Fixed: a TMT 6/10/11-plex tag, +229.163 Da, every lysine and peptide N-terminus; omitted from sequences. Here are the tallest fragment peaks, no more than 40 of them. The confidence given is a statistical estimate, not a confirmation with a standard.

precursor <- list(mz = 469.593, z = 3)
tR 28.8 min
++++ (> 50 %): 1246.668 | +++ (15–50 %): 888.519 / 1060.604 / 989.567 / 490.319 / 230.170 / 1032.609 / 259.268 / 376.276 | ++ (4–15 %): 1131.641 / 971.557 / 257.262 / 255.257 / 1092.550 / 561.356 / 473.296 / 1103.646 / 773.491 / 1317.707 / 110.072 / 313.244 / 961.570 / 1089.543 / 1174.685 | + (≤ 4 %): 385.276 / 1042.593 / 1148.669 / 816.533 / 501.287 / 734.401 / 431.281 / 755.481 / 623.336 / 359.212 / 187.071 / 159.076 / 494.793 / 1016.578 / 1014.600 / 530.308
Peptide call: EGKDTAADAA (confidence 90%)
PTMs: only the fixed ones
Chemical formula: C53[13C]8H101N13[15N]2O22
From protein: Late embryogenesis abundant protein ECP63-like domain-containing protein (KIW84_062107, A0A9D5A5D8)
Location: 232-241
Species: Pisum sativum
Measured neutral mass: 1405.757 Da
Order not fixed by the main ion series: G2-K3
Fragment ions: 1246.668 b8; 888.519 b4; 1060.604 b6; 989.567 b5; 230.170 tag ion; 1032.609 a6; 1131.641 b7; 971.557 b5-H2O; 1103.646 a7; 773.491 b3; 1317.707 b9; 961.570 a5; 1042.593 b6-H2O; 755.481 b3-H2O; 359.212 b1; 187.071 int. AD; 159.076 int. AD-CO

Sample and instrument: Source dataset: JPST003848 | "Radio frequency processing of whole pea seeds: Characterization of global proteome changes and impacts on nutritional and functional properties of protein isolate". Sampled organism(s): Lathyrus oleraceus subsp. oleraceus. Recorded for this sample: material: seed protein isolate. Protease used: trypsin. Measurements were performed with Q Exactive as the instrument.